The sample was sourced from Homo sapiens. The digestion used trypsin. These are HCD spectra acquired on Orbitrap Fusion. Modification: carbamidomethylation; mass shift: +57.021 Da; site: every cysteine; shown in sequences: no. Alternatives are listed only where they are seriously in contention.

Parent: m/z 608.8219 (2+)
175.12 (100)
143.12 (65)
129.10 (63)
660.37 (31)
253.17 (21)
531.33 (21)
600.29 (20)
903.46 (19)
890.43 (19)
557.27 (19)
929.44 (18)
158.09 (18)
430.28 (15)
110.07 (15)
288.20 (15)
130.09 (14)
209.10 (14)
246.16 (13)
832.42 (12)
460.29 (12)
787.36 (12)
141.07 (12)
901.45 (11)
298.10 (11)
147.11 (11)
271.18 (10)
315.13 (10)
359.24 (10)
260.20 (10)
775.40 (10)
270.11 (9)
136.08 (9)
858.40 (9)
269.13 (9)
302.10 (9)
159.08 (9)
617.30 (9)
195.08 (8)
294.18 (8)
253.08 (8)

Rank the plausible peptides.
1) ENAELESRIR | 90%

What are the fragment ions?
158.09 [y1-NH3], 175.12 [y1], 271.18 [y2-NH3], 288.20 [y2], 298.10 [b3-NH3], 315.13 [b3], 901.45 [a8], 929.44 [b8]